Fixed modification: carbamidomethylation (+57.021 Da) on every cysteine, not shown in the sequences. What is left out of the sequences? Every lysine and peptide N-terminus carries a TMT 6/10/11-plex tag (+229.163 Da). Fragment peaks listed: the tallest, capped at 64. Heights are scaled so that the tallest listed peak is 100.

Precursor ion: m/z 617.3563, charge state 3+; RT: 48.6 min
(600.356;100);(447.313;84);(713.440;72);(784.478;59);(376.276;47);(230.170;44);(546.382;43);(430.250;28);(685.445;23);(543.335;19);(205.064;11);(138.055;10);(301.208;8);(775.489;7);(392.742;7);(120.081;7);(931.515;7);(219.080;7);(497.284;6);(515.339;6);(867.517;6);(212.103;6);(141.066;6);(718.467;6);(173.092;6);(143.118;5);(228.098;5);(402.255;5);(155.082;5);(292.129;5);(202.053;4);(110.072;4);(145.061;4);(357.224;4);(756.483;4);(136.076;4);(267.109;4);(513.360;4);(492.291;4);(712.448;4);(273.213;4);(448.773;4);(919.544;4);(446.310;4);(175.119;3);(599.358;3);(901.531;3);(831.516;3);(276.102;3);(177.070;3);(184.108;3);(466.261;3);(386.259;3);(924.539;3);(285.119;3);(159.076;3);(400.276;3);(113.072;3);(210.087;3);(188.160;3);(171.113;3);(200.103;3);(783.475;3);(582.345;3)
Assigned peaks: y1 = 376.28, y2 = 447.31, y3 = 546.38, y5 = 718.47, y6 = 775.49, y8 = 919.54, b1 = 301.21, b2 = 430.25, b3 = 543.34, b4 = 600.36, b5 = 713.44, b6 = 784.48, b7 = 931.52, y8-18 = 901.53, b4-18 = 582.35, b7-64 = 867.52, b8-64 = 924.54, a1 = 273.21, a2 = 402.26, a3 = 515.34, a5 = 685.45, a6 = 756.48, int GT-18 = 141.07, int IG-28 = 143.12, int GS = 145.06, int TA-18 = 155.08, int GT = 159.08, int IG = 171.11, int TA = 173.09, int M(+15.99)G-28 = 177.07, int M(+15.99)G = 205.06, int AM(+15.99) = 219.08, int AM(+15.99)G = 276.10, whole tag = 230.17
Peptide: AEIGIAM(+15.99)GSGTAVAK (99%)
Modified residues: oxidation on M7
Error: +4.6 ppm
Explained intensity: 84%
Backbone bonds with an ion: 12 of 14
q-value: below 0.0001
Neutral mass: 1849.047 Da

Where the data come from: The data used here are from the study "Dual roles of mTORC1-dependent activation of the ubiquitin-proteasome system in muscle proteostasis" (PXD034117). The sample under study is from Mus musculus. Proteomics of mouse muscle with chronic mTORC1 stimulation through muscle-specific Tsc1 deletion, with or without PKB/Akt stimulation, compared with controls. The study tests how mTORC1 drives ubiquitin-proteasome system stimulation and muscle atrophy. The digest was prepared with trypsin. Analysis was carried out on Q Exactive HF.